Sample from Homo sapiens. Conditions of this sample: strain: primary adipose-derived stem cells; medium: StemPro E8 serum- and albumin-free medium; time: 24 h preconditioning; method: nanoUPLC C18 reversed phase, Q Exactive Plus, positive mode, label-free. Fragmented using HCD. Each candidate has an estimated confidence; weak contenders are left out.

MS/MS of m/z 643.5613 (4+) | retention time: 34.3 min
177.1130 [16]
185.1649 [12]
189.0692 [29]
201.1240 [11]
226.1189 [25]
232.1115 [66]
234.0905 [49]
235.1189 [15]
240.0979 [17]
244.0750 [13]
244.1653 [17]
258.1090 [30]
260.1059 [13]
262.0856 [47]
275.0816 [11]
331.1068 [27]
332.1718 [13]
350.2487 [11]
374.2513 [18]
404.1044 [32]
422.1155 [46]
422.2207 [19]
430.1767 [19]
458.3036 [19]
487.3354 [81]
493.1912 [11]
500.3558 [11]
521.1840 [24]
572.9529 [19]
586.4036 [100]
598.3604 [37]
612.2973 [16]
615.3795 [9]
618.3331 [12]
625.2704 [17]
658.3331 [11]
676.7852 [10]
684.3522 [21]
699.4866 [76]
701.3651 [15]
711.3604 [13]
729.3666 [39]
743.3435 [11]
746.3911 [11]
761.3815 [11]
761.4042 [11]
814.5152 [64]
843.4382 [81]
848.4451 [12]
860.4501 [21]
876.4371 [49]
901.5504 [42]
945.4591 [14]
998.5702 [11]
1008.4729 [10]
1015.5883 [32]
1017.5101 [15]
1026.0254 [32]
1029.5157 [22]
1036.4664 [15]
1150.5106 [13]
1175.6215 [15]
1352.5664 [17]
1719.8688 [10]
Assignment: C(+57.02)TC(+57.02)VPPHPQTAFC(+57.02)NSDLVIRAK - near certain
PTMs: carbamidomethylation on C1, carbamidomethylation on C3 and carbamidomethylation on C13; Chemical formula: C109H175N33O33S3; Mass error: -1.2 ppm; Share of listed intensity explained: 58%; Bonds covered: 13 of 21; Source protein: Metalloproteinase inhibitor 1 (TIMP1, P01033); Species: Homo sapiens; Measured neutral mass: 2570.216 Da
Labelled peaks: 586.4036 = y5+, 487.3354 = y4+, 699.4866 = y6+, 232.1115 = int(C(+57.02)V-CO), 814.5152 = y7+, 234.0905 = a2+, 262.0856 = b2+, 422.1155 = b3+, 901.5504 = y8+, 1026.0254 = y18++, 404.1044 = b3-H2O+, 1015.5883 = y9+, 226.1189 = int(PQ), 521.1840 = b4+, 684.3522 = y18+++, 860.4501 = y15++, 374.2513 = y3+, 625.2704 = b11++, 235.1189 = int(PH), 1017.5101 = y18-NH3++, 1175.6215 = y10+, 332.1718 = int(PPH), 244.0750 = b2-H2O+, 260.1059 = int(C(+57.02)V), 493.1912 = a4+, 998.5702 = y9-NH3+, 201.1240 = y2-NH3+, 275.0816 = int(C(+57.02)N), 350.2487 = y6++, 658.3331 = int(PPHPQT)